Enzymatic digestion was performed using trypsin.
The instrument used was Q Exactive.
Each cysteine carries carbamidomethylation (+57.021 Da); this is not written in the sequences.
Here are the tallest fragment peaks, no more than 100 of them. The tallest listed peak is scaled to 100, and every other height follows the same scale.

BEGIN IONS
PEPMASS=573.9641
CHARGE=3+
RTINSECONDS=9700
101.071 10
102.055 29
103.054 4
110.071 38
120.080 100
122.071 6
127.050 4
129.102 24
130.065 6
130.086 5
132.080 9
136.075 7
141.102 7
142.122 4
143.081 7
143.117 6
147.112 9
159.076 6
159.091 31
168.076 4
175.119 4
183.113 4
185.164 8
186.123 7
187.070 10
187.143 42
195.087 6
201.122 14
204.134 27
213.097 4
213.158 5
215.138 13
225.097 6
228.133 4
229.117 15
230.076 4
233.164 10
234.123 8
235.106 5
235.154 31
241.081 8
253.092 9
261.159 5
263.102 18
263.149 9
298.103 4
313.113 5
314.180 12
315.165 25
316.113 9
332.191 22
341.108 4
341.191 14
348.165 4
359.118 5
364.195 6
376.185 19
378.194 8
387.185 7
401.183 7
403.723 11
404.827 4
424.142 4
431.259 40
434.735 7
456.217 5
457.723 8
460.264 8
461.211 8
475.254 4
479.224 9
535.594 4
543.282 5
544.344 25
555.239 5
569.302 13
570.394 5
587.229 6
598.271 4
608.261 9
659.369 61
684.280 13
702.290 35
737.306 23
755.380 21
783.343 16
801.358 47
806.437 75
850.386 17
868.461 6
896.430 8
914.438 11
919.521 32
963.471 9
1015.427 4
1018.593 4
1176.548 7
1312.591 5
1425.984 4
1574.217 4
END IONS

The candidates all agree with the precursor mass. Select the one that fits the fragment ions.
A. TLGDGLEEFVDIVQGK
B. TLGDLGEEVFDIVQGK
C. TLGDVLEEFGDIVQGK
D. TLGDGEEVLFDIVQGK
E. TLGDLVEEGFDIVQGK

TLGDGEEVLFDIVQGK, option D. Per candidate, the matched b and y ions number 9 for A, 12 for B, 9 for C, 16 for D and 12 for E.

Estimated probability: 0.99
Assignments:
* 147.112 = y1
* 204.134 = y2
* 332.191 = y3
* 431.259 = y4
* 544.344 = y5
* 659.369 = y6
* 806.437 = y7
* 403.723 = y7++
* 919.521 = y8
* 460.264 = y8++
* 1018.593 = y9
* 215.138 = b2
* 387.185 = b4
* 702.290 = b7
* 801.358 = b8
* 914.438 = b9
* 129.102 = y1-H2O
* 130.086 = y1-NH3
* 186.123 = y2-H2O
* 314.180 = y3-H2O
* 315.165 = y3-NH3
* 555.239 = b6-H2O
* 684.280 = b7-H2O
* 783.343 = b8-H2O
* 896.430 = b9-H2O
* 187.143 = a2
* 159.076 = int(GE-CO)
* 185.164 = int(VL-CO)
* 187.070 = int(GE)
* 201.122 = int(EV-CO)
* 213.158 = int(VL)
* 228.133 = int(VQ)
* 229.117 = int(EV)
* 230.076 = int(GDG)
* 233.164 = int(LF-CO)
* 235.106 = int(FD-CO)
* 261.159 = int(LF)
* 263.102 = int(FD)
* 298.103 = int(GEE-H2O)
* 316.113 = int(GEE)
* 359.118 = int(GDGE)
* 376.185 = int(LFD)
* 475.254 = int(VLFD)
* 101.071 = imm(Q)
* 102.055 = imm(E)
* 120.080 = imm(F)